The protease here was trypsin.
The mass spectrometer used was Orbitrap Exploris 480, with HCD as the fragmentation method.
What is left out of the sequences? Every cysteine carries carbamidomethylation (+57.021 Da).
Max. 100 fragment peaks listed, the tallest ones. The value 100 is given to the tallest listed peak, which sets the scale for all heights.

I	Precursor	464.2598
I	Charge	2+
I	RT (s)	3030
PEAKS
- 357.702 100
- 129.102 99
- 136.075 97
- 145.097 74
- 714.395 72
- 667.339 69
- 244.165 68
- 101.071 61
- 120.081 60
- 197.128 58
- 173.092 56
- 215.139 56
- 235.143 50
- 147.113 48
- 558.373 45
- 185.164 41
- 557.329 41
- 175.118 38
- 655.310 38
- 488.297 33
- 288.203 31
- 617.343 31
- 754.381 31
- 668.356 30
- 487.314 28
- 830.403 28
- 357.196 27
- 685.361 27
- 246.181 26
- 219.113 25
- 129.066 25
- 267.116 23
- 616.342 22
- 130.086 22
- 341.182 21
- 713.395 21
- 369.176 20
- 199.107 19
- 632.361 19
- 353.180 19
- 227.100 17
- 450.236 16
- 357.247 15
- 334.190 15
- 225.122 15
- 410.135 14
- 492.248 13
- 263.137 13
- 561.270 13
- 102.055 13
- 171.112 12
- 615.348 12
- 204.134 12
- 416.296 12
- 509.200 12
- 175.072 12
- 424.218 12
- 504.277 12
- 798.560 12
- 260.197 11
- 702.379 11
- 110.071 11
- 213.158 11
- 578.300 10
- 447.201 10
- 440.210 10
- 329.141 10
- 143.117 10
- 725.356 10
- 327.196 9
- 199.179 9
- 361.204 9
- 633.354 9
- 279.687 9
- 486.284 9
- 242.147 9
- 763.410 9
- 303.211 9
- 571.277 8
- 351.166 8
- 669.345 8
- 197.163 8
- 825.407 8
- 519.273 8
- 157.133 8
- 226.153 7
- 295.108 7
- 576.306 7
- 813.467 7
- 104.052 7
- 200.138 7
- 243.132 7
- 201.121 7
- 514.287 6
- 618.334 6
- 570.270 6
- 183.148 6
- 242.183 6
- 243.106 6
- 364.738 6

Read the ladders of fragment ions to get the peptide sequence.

The neutral mass is 926.505 Da for the 2+ precursor at m/z 464.2598.

y ladder from the C-terminus, baseline water + proton = 19.018:
y1 147.113: +128.095 = K
y2 244.165: +97.052 = P
y3 357.247: +113.082 = L/I
y4 486.284: +129.037 = E
y5 557.329: +71.045 = A
How far from the last y ion to MH+? 370.18 = residues not identified by this step

b series, read from the N-terminus, beginning at a proton (1.007):
b2 243.132: +242.125 = a gap, perhaps E + L/I, or K + N
b 571.277: +328.145 = residues not identified by this step
Final b -> MH+ less water: 338.22 = residues not identified by this step

Across the two ladders, b 243.132 to the complement of y 557.329: 128.06 = Q

So far the sequence reads (242.125 Da)QAELPK, with masses in place of the unread parts. Any L could be I.

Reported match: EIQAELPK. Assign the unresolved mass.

- EI: calculated 242.127, observed 242.125
Its calculated mass is 926.507 Da, and the precursor gives 926.505.

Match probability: 0.99
Fragment ions: 147.113 is y1, 244.165 is y2, 357.247 is y3, 486.284 is y4, 557.329 is y5, 243.132 is b2, 571.277 is b5, 129.102 is y1-H2O, 130.086 is y1-NH3, 226.153 is y2-H2O, 668.356 is y6-NH3, 334.190 is y6-H2O^2+, 225.122 is b2-H2O, 353.180 is b3-H2O, 424.218 is b4-H2O, 667.339 is b6-NH3, 763.410 is b7-H2O, 102.055 is a1, 215.139 is a2, 101.071 is imm Q
Further peaks fit a co-eluting peptide: TAVYMDVK, 2+, precursor 463.74. Ions: 173.092 is b2, 246.181 is y2, 361.204 is y3, 492.248 is y4, 655.310 is y5, 754.381 is y6